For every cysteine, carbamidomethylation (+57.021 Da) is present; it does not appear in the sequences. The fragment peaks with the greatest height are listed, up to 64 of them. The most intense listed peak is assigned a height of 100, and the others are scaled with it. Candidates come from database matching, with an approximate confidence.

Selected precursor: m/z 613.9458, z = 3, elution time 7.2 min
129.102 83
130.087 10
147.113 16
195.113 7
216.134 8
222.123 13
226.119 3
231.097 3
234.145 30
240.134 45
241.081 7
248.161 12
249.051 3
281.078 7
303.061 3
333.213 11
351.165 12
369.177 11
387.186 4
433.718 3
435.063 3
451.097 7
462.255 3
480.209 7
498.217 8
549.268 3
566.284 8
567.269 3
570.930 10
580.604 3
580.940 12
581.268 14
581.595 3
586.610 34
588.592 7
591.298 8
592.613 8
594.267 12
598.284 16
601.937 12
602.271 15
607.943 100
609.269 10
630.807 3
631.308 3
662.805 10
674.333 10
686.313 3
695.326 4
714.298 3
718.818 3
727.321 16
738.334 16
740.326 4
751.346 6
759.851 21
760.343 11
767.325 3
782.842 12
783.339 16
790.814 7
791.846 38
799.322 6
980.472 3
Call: EKEEESQNKM[+15.9949]EEVSK [99%]
PTMs: oxidation on M10
Chemical formula: C73H122N20O33S
Calculated mass: 1838.8204 Da
Backbone bonds with an ion: 13 of 14
From protein: Uveal autoantigen with coiled-coil domains and ankyrin repeats (UACA, Q9BZF9)
Residues: 1189-1203
Neutral mass: 1838.816 Da
Order taken from the database: S6-Q7
Fragment ions:
129.102 83 y(1)-H2O
130.087 10 y(1)-NH3
147.113 16 y(1)
195.113 7 ?
216.134 8 y(2)-H2O
222.123 13 ?
226.119 3 ?
231.097 3 ?
234.145 30 y(2)
240.134 45 b(2)-H2O
241.081 7 ?
248.161 12 ?
249.051 3 ?
281.078 7 ?
303.061 3 ?
333.213 11 y(3)
351.165 12 ?
369.177 11 b(3)-H2O
387.186 4 b(3)
433.718 3 y(7)++
435.063 3 ?
451.097 7 ?
462.255 3 y(4)
480.209 7 ?
498.217 8 b(4)-H2O
549.268 3 ?
566.284 8 y(10)-CH4SO++
567.269 3 ?
570.930 10 y(14)+++
580.604 3 ?
580.940 12 ?
581.268 14 ?
581.595 3 ?
586.610 34 ?
588.592 7 ?
591.298 8 y(5)
592.613 8 p-CH4SO+++
594.267 12 ?
598.284 16 y(10)++
601.937 12 ?
602.271 15 ?
607.943 100 p-H2O+++
609.269 10 ?
630.807 3 y(11)-CH4SO++
631.308 3 y(11)-CH4SO++ 13C
662.805 10 y(11)++
674.333 10 y(6)-CH4SO
686.313 3 ?
695.326 4 y(12)-CH4SO++
714.298 3 b(6)-H2O
718.818 3 y(12)-NH3++
727.321 16 y(12)++
738.334 16 y(6)
740.326 4 ?
751.346 6 ?
759.851 21 y(13)-CH4SO++
760.343 11 ?
767.325 3 ?
782.842 12 y(13)-H2O++
783.339 16 y(13)-NH3++
790.814 7 ?
791.846 38 y(13)++
799.322 6 ?
980.472 3 y(8)

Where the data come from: The specimen is from Homo sapiens. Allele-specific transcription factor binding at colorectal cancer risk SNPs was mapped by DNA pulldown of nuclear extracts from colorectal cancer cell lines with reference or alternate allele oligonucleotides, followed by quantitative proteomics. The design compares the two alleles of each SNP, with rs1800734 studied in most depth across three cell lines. Experimental condition: strain: LoVo. The protein sample was treated with trypsin for digestion. Fragmentation = HCD.